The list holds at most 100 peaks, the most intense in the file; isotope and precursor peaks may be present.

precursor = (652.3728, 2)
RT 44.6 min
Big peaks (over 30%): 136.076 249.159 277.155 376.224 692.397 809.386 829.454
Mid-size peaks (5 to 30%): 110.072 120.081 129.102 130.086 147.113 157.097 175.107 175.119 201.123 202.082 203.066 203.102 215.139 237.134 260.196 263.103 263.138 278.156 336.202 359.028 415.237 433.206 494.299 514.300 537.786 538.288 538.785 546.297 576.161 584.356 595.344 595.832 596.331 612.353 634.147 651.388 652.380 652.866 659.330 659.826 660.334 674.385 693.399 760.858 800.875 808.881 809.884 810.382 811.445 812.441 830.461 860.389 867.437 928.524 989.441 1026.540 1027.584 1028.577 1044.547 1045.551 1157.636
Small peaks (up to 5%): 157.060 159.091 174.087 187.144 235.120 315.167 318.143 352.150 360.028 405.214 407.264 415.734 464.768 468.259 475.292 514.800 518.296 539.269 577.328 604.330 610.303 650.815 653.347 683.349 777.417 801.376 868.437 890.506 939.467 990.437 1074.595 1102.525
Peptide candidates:
#1 LYVVHPTSFIK	99%
Modified residues: none | Formula: C64H98N14O15 | Precursor mass error: -2.0 ppm | Explained intensity: 64% | Bond coverage: 10 of 10 | Neutral mass: 1302.731 Da
What each peak is: y6 = 692.40, b2 = 277.16, a2 = 249.16, y7 = 829.45, b3 = 376.22, immonium Y = 136.08, y8 = 928.52, y1-NH3 = 130.09, y9 = 1027.58, immonium H = 110.07, y6 iso1 = 693.40, y1 = 147.11, b5 = 612.35, y7-H2O = 811.45, y1-H2O = 129.10, y7(2+) = 415.24, a5 = 584.36, y5 = 595.34, y9(2+) = 514.30, y10(2+) = 595.83, immonium F = 120.08, PTSF internal = 433.21, b9 = 1044.55, VVH internal = 336.20, VH internal = 237.13, b9-H2O = 1026.54, b2 iso1 = 278.16, YV internal = 263.14, y6-H2O = 674.39, b9 iso1 = 1045.55, y10(2+) iso1 = 596.33, y7 iso1 = 830.46, y2 = 260.20, b10 = 1157.64, y4 = 494.30, b4 = 475.29, y5-H2O = 577.33, y3 = 407.26, y9(2+) iso1 = 514.80, HP internal = 235.12, y8(2+) = 464.77

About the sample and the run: Biological source: Homo sapiens. Spectra were acquired by HCD fragmentation.